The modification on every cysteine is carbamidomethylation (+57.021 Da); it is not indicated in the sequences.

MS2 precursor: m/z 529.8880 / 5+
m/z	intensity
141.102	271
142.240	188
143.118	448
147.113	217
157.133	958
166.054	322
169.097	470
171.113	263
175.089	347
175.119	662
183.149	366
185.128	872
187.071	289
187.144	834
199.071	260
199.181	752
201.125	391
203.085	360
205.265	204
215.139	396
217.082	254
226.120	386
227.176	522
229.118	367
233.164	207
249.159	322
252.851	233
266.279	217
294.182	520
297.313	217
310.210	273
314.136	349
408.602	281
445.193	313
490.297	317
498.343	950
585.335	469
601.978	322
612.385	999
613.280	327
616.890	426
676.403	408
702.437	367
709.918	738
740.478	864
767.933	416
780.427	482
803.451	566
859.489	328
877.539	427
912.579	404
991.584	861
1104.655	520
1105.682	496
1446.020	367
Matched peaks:
y1: 175.119
y4: 498.343
y5: 612.385
y6: 740.478
y7: 877.539
y8: 991.584
y9: 1104.655
y10++: 616.890
y12++: 709.918
y15++: 859.489
b2: 229.118
b4: 445.193
b6: 613.280
a2: 201.125
int SEP: 314.136
Shortlist:
1. LDSEPAMALLADADKLNHKNPLIR: 99%
Chemical formula: C115H193N33O36S | Matched intensity: 35% | Backbone bonds with an ion: 13 of 23 | Protein's organism: Madurella mycetomatis | Neutral mass: 2644.404 Da | Residues whose order the peaks leave open: L1-D2, S3-E4, P5-A6, M7-L9, L10-D12, A13-D14, P21-I23

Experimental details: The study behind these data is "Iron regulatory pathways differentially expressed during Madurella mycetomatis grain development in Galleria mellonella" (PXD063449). Sample source (organism): Madurella mycetomatis. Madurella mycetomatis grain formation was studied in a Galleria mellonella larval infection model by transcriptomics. Peptides were produced with trypsin as the protease. Tandem mass spectra were obtained on Q Exactive by means of HCD fragmentation.